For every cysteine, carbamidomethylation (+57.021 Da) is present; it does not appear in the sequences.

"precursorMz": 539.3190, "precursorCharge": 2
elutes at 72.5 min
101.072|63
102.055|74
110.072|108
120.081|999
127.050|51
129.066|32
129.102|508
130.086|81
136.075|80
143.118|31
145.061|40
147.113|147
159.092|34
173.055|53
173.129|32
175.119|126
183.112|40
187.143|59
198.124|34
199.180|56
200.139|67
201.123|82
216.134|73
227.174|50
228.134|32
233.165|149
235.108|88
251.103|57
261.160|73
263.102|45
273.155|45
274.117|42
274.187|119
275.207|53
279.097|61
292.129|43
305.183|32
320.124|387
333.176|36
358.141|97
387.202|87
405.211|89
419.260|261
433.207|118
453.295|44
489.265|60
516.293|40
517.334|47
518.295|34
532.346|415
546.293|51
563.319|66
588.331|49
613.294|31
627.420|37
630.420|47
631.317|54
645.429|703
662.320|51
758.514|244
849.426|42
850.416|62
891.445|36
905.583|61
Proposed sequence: GDFIIIGSKK
Match confidence: confident, 99%
PTMs: none; Calculated monoisotopic mass: 1076.6230 Da; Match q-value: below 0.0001; Source protein: Acylglycerol kinase, mitochondrial (Agk, Q9ESW4); Protein positions: 342-351; Species: Mus musculus; Measured neutral mass: 1076.623 Da; Order not fixed by the main ion series: G1-D2, G7-S8
Labelled peaks: 120.081 imm(F) | 129.102 y1-H2O | 130.086 y1-NH3 | 145.061 a2 | 147.113 y1 | 173.055 b2 | 198.124 internal SK-H2O | 199.180 internal II-CO | 216.134 internal SK | 227.174 internal II | 233.165 internal FI-CO | 235.108 internal DF-CO | 261.160 internal FI | 263.102 internal DF | 273.155 internal GSK | 275.207 y2 | 292.129 a3 | 320.124 b3 | 405.211 a4 | 419.260 y4 | 433.207 b4 | 453.295 y8^2 | 518.295 a5 | 532.346 y5 | 546.293 b5 | 627.420 y6-H2O | 645.429 y6 | 758.514 y7 | 905.583 y8

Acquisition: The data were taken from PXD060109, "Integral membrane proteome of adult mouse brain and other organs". The biological material was derived from Mus musculus. The sample: genotype: wild type; material: spleen; extract: integral membrane fraction (carbonate-extracted); time: adult. Digestion of the proteins employed trypsin.